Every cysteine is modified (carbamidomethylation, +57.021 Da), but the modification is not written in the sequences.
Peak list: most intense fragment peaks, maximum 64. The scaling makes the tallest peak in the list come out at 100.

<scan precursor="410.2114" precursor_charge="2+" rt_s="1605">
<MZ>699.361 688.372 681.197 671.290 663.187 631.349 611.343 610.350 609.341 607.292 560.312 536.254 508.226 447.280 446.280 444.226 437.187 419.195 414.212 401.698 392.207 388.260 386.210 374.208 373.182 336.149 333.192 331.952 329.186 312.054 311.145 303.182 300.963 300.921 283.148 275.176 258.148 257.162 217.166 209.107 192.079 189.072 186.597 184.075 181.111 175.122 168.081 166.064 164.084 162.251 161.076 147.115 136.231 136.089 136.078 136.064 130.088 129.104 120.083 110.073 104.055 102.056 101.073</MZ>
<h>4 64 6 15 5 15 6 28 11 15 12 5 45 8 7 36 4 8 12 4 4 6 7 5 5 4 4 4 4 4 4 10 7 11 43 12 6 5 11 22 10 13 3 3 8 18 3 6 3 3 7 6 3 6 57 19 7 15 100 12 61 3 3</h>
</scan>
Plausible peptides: {"MGAGDIQK": "99%"}
PTMs: none; Chemical formula: C33H58N10O12S; Monoisotopic mass: 818.3956 Da; Explained intensity: 28%; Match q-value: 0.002; Protein: UDP-N-acetylmuramate--L-alanine ligase (murC, A0A1D2KZZ0); Position in protein: 415-422; Organism: Brochothrix thermosphacta; Observed mass: 818.408 Da; Cleavage: one end was not made by the enzyme; Order not fixed by the main ion series: G4-D5
Fragment matches: 147.12 y_1; 275.18 y_2; 388.26 y_3; 560.31 y_5; 631.35 y_6; 688.37 y_7; 189.07 b_2; 129.10 y_1-H2O; 130.09 y_1-NH3; 257.16 y_2-H2O; 258.15 y_2-NH3; 161.08 a_2; 401.70 prec-NH3++; 101.07 imm Q; 104.06 imm M

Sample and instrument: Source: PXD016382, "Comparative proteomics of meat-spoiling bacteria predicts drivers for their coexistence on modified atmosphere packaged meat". Recorded for this sample: material: bacterial cells; medium: meat simulation medium; time: exponential growth phase. Protease: trypsin. Fragmentation was carried out by HCD, with Q Exactive HF-X as the instrument.